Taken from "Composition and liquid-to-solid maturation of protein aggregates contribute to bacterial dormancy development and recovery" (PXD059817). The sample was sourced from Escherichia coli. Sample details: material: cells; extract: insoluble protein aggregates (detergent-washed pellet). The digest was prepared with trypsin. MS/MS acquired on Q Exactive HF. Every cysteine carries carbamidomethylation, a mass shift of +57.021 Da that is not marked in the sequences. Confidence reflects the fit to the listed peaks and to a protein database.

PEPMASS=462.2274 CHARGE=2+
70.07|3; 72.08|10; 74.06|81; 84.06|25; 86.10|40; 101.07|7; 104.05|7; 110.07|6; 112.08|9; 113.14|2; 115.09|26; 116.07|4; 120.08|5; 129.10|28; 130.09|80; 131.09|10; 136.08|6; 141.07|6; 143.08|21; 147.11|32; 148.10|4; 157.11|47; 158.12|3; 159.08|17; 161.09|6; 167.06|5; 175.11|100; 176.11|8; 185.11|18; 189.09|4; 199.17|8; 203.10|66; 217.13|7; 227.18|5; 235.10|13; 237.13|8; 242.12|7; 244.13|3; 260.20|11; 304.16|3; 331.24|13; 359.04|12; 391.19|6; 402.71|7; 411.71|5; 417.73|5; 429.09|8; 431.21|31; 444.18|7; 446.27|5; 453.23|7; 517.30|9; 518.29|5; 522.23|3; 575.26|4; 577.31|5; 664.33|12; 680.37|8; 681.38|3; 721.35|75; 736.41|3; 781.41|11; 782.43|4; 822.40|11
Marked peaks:
y1	147.11
y2	260.20
y3	331.24
y4	446.27
y5	577.31
y6	664.33
y7	721.35
y8	822.40
y8 2+	411.71
b2	203.10
y1-NH3	130.09
y8-H2O 2+	402.71
b3-H2O	242.12
a1	74.06
a2	175.11
parent-H2O 2+	453.23
internal TG-H2O	141.07
internal TG	159.08
Imm-L/I	86.10
Imm-M	104.05
Peptide matches:
1. TTGSMDALK | confident
PTMs: none | Molecular formula: C37H66N10O15S | Calculated monoisotopic mass: 922.4430 Da | Precursor mass error: -3.0 ppm | Cleavages seen: 8 of 8 | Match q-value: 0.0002 | Protein: L-arabinose-binding periplasmic protein (araF, P02924) | Species: Escherichia coli | Neutral mass: 922.440 Da | Residues the ladder does not order: none